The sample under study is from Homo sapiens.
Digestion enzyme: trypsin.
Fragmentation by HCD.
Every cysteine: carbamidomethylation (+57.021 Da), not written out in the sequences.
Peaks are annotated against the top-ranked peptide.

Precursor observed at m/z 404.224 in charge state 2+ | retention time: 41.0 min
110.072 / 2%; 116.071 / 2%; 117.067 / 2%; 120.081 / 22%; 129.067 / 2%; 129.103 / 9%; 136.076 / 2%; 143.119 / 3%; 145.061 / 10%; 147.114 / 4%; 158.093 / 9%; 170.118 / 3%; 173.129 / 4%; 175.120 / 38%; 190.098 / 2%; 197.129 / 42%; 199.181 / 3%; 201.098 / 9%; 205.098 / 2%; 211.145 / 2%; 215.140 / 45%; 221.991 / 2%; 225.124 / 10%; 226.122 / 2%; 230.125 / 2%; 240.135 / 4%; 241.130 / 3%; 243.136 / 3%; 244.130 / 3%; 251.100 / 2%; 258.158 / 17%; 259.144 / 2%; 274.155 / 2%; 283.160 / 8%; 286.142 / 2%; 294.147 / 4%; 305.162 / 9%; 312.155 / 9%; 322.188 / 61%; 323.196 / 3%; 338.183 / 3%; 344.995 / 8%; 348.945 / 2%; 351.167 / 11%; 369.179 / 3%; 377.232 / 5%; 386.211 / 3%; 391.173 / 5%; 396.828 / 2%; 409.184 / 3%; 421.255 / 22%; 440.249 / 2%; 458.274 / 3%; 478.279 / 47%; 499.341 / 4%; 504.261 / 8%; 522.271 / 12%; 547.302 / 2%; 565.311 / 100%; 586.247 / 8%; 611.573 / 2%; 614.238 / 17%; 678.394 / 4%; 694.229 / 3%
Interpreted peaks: 175.120 is y(1) +R | 322.188 is y(2) +F | 421.255 is y(3) +V | 478.279 is y(4) +G | 565.311 is y(5) +S | 283.160 is y(5)^2 | 678.394 is y(6) +L | 243.136 is b(2) +EL | 158.093 is y(1)-NH3 | 305.162 is y(2)-NH3 | 547.302 is y(5)-H2O | 274.155 is y(5)-H2O^2 | 225.124 is b(2)-H2O | 312.155 is b(3)-H2O | 369.179 is b(4)-H2O | 215.140 is a(2) | 117.067 is int(SG-CO) | 145.061 is int(SG) | 244.130 is int(SGV) | 120.081 is imm(F)
Suggested sequence: ELSGVFR
Match probability: 99%
Mods: none
Monoisotopic mass: 806.4287 Da
Share of listed intensity explained: 63%
Bonds covered: 6 of 6
Source protein: Insulin receptor substrate 4 (IRS4, O14654)
Location: 249-255
Protein's organism: Homo sapiens
Residues whose order the peaks leave open: none